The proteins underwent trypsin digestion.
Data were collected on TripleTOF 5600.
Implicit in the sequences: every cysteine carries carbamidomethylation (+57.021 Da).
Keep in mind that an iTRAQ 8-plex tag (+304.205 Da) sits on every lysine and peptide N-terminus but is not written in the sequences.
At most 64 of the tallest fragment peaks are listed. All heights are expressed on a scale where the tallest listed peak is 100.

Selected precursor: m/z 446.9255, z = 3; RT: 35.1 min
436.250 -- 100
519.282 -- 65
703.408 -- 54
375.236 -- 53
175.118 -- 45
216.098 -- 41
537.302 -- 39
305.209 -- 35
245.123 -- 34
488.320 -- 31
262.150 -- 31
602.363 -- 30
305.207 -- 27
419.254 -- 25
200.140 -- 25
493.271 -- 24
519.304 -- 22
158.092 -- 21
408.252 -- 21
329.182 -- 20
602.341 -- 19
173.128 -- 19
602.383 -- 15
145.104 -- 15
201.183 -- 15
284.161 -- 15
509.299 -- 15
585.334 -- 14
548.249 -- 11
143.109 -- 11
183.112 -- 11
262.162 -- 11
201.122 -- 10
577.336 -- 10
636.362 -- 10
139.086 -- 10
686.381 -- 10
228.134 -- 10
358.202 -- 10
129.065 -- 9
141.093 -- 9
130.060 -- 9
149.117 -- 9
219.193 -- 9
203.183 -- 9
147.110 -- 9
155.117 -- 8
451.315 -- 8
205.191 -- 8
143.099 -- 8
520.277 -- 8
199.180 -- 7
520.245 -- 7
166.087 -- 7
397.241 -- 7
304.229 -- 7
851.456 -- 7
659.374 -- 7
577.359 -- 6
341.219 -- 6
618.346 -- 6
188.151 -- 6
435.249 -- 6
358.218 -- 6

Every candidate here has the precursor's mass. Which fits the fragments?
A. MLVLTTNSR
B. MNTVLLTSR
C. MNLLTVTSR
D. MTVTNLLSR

Answer D: MTVTNLLSR.

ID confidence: 0.99
Peak assignments: 175.12 -> y1, 262.15 -> y2, 375.24 -> y3, 488.32 -> y4, 602.36 -> y5, 703.41 -> y6, 436.25 -> b1, 537.30 -> b2, 636.36 -> b3, 851.46 -> b5, 158.09 -> y1-NH3, 245.12 -> y2-NH3, 358.20 -> y3-NH3, 585.33 -> y5-NH3, 686.38 -> y6-NH3, 519.28 -> b2-H2O, 408.25 -> a1, 509.30 -> a2, 173.13 -> internal-TV-CO, 183.11 -> internal-TV-H2O, 200.14 -> internal-NL-CO, 201.12 -> internal-TV, 216.10 -> internal-TN, 228.13 -> internal-NL, 329.18 -> internal-TNL, 341.22 -> internal-NLL, 305.21 -> tag ion